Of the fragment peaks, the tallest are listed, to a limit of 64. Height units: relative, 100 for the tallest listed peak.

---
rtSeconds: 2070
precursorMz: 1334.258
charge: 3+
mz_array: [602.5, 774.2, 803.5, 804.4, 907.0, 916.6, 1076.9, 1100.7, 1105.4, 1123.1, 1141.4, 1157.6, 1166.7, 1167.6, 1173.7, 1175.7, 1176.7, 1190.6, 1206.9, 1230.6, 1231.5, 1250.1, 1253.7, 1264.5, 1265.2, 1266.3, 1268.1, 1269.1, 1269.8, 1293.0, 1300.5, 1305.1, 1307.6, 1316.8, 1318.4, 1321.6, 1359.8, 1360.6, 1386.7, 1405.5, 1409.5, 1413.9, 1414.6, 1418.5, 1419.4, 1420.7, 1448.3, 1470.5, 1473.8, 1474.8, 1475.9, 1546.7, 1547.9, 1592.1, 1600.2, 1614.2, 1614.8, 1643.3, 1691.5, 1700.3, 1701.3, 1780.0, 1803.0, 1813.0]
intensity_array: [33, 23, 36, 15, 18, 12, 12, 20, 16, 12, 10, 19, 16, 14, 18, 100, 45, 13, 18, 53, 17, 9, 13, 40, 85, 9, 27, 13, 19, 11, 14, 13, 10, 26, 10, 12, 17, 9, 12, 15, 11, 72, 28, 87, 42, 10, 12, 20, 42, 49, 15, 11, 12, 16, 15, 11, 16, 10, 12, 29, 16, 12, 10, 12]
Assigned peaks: 602.5 -> y5 | 803.5 -> y7 | 916.6 -> y8 | 1173.7 -> y10 | 1230.6 -> y11 | 1418.5 -> y13 | 1546.7 -> y14 | 1813.0 -> y16 | 907.0 -> y16^2 | 1100.7 -> y20^2 | 1264.5 -> y23^2 | 1321.6 -> y24^2 | 1413.9 -> y26^2 | 1470.5 -> y27^2 | 1614.2 -> y29^2 | 1780.0 -> y32^2 | 1175.7 -> b10 | 1359.8 -> b12 | 1473.8 -> b13 | 1414.6 -> b26^2 | 1600.2 -> b29^2 | 1643.3 -> b30^2 | 1700.3 -> b31^2 | 1157.6 -> b10-H2O | 1691.5 -> b31-H2O^2 | 774.2 -> y14^2 or b7 | 1076.9 -> y29^3 or y9 | 804.4 -> y7 M+1 | 1176.7 -> b10 M+1 | 1231.5 -> y11 M+1 | 1360.6 -> b12 M+1 | 1419.4 -> y13 M+1 | 1547.9 -> y14 M+1
Possible sequences:
1. SLLESEDC[+57.0215]KLPSNPC[+57.0215]ATTNAC[+47.9847]DKSTGPC[+57.0215]ISNPC[+57.0215]GLR (toss-up, 40%)
Observed mass: 3999.752 Da

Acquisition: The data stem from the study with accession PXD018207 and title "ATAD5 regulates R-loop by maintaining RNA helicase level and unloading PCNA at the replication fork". Species sampled: Homo sapiens. Sample details: strain: HEK293T; material: nuclear extract; extract: Strep-Tactin pull-down. The enzyme used for digestion was trypsin. These are CID spectra acquired on Orbitrap Fusion Lumos. Low-resolution MS/MS; allow 0.5 m/z on fragment masses.